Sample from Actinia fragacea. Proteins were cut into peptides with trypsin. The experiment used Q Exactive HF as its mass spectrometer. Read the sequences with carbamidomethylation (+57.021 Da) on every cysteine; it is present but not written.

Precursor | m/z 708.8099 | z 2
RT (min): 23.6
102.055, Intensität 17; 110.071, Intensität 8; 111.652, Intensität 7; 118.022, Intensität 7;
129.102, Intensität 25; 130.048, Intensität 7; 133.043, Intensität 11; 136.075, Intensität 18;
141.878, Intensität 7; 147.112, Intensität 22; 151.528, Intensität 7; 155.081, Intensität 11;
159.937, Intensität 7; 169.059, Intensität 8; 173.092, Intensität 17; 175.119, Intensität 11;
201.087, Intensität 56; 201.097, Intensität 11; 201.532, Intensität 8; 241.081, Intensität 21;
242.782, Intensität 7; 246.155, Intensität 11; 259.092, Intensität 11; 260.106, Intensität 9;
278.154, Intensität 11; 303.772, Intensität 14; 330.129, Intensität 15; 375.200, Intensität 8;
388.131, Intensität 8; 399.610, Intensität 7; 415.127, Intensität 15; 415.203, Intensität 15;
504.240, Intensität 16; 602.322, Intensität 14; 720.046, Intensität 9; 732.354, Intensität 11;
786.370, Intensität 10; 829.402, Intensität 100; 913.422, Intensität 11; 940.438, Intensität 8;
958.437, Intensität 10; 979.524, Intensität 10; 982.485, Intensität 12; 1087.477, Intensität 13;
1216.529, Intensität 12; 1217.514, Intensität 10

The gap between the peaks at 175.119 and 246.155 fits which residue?
gap=71.036; residue=alanine (A); residue mass=71.037

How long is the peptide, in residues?
Peptide length = 12 residues.

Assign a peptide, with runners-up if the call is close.
AEEEEPLDEEAR
Match confidence: 0.99
Also possible: -

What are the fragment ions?
829.402: y7
201.087: b2
241.081: int. EE-H2O
102.055: immonium E
173.092: a2
504.240: y4
415.203: y7(2+)
330.129: b3
1087.477: y9
1216.529: y10
175.119: y1
259.092: int. EE
246.155: y2
732.354: y6
958.437: y8
375.200: y3
388.131: int. EEE
940.438: y8-H2O